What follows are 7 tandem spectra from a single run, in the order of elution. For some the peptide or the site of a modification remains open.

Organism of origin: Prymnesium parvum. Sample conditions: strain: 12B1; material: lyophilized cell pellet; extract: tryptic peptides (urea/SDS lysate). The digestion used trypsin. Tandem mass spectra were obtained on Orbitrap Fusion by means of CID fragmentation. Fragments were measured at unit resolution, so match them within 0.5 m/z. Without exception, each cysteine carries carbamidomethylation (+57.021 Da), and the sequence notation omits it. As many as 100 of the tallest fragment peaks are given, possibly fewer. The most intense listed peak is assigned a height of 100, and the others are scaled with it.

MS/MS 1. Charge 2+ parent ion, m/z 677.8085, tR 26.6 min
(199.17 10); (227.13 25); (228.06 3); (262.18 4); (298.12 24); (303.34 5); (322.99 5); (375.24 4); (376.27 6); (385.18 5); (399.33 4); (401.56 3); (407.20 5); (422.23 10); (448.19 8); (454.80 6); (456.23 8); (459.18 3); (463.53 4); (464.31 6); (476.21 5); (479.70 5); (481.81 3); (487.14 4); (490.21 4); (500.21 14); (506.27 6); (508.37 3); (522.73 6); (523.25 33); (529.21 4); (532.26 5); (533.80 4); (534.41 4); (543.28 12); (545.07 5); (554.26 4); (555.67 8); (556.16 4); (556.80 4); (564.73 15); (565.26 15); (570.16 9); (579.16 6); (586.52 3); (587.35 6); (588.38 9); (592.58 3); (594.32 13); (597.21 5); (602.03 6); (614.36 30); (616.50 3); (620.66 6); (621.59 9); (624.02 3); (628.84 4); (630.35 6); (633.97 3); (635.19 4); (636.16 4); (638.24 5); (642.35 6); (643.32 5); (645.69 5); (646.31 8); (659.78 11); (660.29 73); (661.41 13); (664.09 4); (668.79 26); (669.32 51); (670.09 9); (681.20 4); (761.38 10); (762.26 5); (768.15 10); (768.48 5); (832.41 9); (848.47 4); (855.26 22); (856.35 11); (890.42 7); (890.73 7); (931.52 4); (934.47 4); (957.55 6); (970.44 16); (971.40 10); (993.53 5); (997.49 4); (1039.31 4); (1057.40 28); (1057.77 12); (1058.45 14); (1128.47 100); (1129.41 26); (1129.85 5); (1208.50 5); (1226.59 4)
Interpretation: LLASDSSSATCDK
Confidence: 99%
Alternatives: n/a
Mods: only the fixed ones
Precursor error: -4.3 ppm
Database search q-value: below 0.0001
From protein: DNA-directed RNA polymerase subunit beta (AB1Y20_014087, A0AB34IFF0)
Residues whose order the peaks leave open: none
Annotation:
ion	m/z
y2+	262.18
y3+	422.23
y4+	523.25
y5+	594.32
y6+	681.20
y7+	768.15
y8+	855.26
y9+	970.44
y10+	1057.40
y11+	1128.47
y11++	564.73
y12++	621.59
b2+	227.13
b3+	298.12
b4+	385.18
b5+	500.21
b6+	587.35
b8+	761.38
b9+	832.41
b12+	1208.50
y4-NH3+	506.27
a2+	199.17
precursor-H2O++	668.79
b8+ M+1	762.26
y8+ M+1	856.35
y9+ M+1	971.40
y11+ M+1	1129.41

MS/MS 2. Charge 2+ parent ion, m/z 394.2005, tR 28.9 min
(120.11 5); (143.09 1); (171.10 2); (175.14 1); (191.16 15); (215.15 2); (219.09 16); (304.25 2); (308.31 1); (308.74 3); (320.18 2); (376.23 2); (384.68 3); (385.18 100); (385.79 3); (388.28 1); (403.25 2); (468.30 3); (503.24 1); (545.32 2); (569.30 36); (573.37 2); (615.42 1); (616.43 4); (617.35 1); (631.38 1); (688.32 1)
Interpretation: AFTSYAK
Confidence: 65%
Alternatives: n/a
Annotation:
ion	m/z
y4+	468.30
y5+	569.30
b2+	219.09
b3+	320.18
a2+	191.16
precursor-H2O++	385.18
F immonium	120.11

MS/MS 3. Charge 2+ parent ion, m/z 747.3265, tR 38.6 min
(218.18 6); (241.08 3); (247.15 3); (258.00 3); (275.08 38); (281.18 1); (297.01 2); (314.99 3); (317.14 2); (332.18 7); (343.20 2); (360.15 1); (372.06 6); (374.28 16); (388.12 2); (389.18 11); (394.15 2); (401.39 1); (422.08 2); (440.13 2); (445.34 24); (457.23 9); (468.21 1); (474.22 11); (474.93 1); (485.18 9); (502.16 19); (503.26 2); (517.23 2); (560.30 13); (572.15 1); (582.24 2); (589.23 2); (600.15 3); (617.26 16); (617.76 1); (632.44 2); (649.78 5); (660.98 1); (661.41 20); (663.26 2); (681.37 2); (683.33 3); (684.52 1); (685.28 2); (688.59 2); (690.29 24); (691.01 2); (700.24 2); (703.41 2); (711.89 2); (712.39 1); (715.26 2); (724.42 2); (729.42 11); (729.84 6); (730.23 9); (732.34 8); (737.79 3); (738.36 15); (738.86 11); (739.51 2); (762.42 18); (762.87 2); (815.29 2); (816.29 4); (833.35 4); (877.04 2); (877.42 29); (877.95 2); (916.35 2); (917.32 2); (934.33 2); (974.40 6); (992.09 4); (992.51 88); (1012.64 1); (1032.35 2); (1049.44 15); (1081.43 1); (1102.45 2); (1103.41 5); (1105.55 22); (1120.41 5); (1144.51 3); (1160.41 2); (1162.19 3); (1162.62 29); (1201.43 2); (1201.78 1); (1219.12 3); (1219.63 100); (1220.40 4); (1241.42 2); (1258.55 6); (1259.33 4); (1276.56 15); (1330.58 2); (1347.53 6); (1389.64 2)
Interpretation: NCGGLDDTTDAGVAK
Confidence: 99%
Alternatives: n/a
Mods: only the fixed ones
Precursor error: -5.3 ppm
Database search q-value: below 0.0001
From protein: Cation/H+ exchanger transmembrane domain-containing protein (AB1Y20_016835, A0AB34ID18)
Residues whose order the peaks leave open: G12-V13
Annotation:
ion	m/z
y2+	218.18
y4+	374.28
y5+	445.34
y6+	560.30
y7+	661.41
y8+	762.42
y9+	877.42
y10+	992.51
y11+	1105.55
y12+	1162.62
y13+	1219.63
y14++	690.29
b2+	275.08
b3+	332.18
b4+	389.18
b5+	502.16
b6+	617.26
b7+	732.34
b8+	833.35
b9+	934.33
b10+	1049.44
b11+	1120.41
b13+	1276.56
b14+	1347.53
y10-H2O+	974.40
y12-H2O+	1144.51
y14-H2O++	681.37
b2-NH3+	258.00
b3-NH3+	314.99
b4-NH3+	372.06
b5-NH3+	485.18
b6-NH3+	600.15
b8-H2O+	815.29
b8-NH3+	816.29
b11-NH3+	1103.41
b13-H2O+	1258.55
a2+	247.15
a5+	474.22
precursor-H2O++	738.36
b5+ M+1	503.26

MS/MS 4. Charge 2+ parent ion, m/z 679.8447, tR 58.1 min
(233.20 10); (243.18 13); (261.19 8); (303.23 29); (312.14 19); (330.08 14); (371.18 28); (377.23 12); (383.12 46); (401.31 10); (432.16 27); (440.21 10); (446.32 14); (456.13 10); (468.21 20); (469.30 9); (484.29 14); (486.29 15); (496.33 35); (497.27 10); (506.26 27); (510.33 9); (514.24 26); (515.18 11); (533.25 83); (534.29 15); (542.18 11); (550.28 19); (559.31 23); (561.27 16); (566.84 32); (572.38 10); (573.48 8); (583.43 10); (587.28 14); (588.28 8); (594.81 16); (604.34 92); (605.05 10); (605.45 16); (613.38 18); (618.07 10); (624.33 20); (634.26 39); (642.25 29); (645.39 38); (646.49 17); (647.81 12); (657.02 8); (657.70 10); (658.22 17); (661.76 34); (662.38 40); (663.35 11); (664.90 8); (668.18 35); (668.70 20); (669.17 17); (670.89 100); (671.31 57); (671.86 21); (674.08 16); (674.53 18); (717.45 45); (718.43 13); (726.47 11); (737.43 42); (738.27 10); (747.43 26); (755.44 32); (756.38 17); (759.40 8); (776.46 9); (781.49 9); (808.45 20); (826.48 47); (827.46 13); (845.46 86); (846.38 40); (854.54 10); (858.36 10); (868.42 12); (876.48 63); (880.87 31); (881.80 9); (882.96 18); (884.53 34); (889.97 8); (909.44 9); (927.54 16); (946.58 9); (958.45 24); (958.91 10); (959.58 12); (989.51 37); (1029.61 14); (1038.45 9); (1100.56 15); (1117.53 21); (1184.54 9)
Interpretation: EEAAIQIATEQR
Confidence: 99%
Alternatives: n/a
Mods: none
Precursor error: -6.6 ppm
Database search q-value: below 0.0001
From protein: Ubiquitin thioesterase OTU (AB1Y20_000992, A0AB34K704)
Residues whose order the peaks leave open: none
Annotation:
ion	m/z
y2+	303.23
y3+	432.16
y4+	533.25
y5+	604.34
y6+	717.45
y7+	845.46
y8+	958.45
y9+	1029.61
y10+	1100.56
b3+	330.08
b4+	401.31
b5+	514.24
b6+	642.25
b7+	755.44
b8+	826.48
b9+	927.54
b11+	1184.54
y5-NH3+	587.28
b3-H2O+	312.14
b4-H2O+	383.12
b5-H2O+	496.33
b6-H2O+	624.33
b7-H2O+	737.43
b8-H2O+	808.45
a5+	486.29
precursor-H2O++	670.89
b5-H2O+ M+1	497.27
b5+ M+1	515.18
y4+ M+1	534.29
y6+ M+1	718.43
b7-H2O+ M+1	738.27
b7+ M+1	756.38
y7+ M+1	846.38

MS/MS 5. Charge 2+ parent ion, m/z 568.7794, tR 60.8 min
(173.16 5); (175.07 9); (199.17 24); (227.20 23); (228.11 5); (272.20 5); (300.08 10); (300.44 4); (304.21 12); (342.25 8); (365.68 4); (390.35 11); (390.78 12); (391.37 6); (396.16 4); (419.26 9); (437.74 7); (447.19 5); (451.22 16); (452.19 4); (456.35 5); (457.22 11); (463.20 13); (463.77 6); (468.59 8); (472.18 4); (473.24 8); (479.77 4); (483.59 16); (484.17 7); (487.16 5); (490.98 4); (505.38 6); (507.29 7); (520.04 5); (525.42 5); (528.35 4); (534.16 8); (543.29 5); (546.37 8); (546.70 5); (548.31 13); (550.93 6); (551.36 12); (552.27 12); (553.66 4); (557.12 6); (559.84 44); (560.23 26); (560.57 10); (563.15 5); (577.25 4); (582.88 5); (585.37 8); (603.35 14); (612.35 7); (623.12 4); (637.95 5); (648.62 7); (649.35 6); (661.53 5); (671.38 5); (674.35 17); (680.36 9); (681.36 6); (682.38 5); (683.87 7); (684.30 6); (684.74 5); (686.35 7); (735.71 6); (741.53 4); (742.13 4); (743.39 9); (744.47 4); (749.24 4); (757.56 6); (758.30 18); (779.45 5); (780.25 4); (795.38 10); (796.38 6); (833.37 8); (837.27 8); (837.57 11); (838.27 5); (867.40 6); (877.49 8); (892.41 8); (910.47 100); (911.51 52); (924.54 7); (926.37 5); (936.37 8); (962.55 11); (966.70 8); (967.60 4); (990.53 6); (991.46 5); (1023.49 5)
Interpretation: LLDDQTFER
Confidence: 99%
Alternatives: n/a
Mods: none
Precursor error: -5.9 ppm
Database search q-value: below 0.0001
From protein: DNA damage-binding protein 1 (AB1Y20_020120, A0AB34JTS6)
Residues whose order the peaks leave open: none
Annotation:
ion	m/z
y1+	175.07
y2+	304.21
y3+	451.22
y4+	552.27
y5+	680.36
y6+	795.38
y7+	910.47
y8+	1023.49
b2+	227.20
b3+	342.25
b4+	457.22
b5+	585.37
b6+	686.35
b7+	833.37
b8+	962.55
y7-H2O+	892.41
a2+	199.17
precursor-H2O++	559.84
y3+ M+1	452.19
y6+ M+1	796.38
y7+ M+1	911.51

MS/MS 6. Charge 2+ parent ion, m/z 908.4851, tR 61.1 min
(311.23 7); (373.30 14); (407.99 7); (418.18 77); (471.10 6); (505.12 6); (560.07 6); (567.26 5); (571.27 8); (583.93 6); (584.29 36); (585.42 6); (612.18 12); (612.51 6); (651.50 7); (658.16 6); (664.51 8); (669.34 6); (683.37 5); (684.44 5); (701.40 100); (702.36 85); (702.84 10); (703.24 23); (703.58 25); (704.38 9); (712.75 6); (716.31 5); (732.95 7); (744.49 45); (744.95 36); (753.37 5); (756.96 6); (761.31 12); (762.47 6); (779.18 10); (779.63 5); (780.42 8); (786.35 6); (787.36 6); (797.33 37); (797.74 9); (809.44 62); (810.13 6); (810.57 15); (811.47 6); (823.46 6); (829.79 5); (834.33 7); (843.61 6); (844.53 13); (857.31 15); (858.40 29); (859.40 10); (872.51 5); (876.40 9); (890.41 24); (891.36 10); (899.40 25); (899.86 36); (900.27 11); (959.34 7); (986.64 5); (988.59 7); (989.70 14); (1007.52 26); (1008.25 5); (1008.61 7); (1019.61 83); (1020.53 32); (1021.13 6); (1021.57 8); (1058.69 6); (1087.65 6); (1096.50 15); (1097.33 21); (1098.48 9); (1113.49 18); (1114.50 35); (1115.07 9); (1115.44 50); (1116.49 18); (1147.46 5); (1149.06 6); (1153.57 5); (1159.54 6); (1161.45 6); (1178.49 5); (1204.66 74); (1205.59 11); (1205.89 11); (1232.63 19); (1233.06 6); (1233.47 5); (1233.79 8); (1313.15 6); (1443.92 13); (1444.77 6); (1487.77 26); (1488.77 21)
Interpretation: VASAPSVGQPLPQPNPTR
Confidence: 99%
Alternatives: n/a
Mods: none
Precursor error: -4.5 ppm
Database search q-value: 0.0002
From protein: MORN repeat-containing protein 3 (AB1Y20_014689, A0AB34IBJ3)
Residues whose order the peaks leave open: V1-A2, S3-A4, P5-V7, P10-L11, P12-Q13, P14-N15, P16-R18
Annotation:
ion	m/z
y3+	373.30
y5+	584.29
y7+	809.44
y9+	1019.61
y11+	1204.66
y14+	1487.77
y14++	744.49
y16++	823.46
b7+	612.18
b8+	669.34
b9+	797.33
b11+	1007.52
b13+	1232.63
y5-NH3+	567.26
b4-H2O+	311.23
b10-H2O+	876.40
b12-NH3+	1087.65
precursor-H2O++	899.86
y5+ M+1	585.42
y9+ M+1	1020.53
y11+ M+1	1205.59
y14+ M+1	1488.77

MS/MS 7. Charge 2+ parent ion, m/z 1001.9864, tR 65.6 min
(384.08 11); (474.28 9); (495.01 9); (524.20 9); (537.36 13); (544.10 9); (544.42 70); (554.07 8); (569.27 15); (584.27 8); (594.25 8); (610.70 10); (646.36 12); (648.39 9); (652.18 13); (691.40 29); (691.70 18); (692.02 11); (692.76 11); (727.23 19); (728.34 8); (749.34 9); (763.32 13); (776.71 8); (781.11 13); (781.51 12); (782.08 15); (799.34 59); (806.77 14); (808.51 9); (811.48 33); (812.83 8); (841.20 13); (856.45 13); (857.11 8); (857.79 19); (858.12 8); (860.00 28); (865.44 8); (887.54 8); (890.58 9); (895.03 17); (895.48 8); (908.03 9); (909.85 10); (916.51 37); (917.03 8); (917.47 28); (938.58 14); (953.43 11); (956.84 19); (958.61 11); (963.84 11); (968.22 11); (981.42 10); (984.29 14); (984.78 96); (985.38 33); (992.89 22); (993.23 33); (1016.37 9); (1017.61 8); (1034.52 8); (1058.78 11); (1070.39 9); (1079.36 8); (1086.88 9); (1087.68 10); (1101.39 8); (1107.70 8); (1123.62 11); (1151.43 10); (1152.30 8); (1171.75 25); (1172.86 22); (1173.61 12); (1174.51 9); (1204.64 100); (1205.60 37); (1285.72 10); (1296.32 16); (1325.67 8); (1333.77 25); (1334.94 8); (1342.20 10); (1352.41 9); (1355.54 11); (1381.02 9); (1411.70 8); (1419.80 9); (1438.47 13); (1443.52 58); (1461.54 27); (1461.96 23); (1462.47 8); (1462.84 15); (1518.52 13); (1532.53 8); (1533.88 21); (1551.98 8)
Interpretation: GSAPSAAGAEPAFDEAADLKK
Confidence: 90%
Alternatives: n/a
Mods: none
Precursor error: -3.0 ppm
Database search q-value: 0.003
From protein: serine--tRNA ligase (AB1Y20_003717, A0AB34J7L4)
Residues whose order the peaks leave open: G1-A7, G8-A9, A12-K21
Annotation:
ion	m/z
y10+	1107.70
y11+	1204.64
y12+	1333.77
y14+	1461.54
b10+	799.34
b7-H2O+	524.20
b9-H2O+	652.18
b16-H2O+	1411.70
precursor-H2O++	993.23
y11+ M+1	1205.60
y12+ M+1	1334.94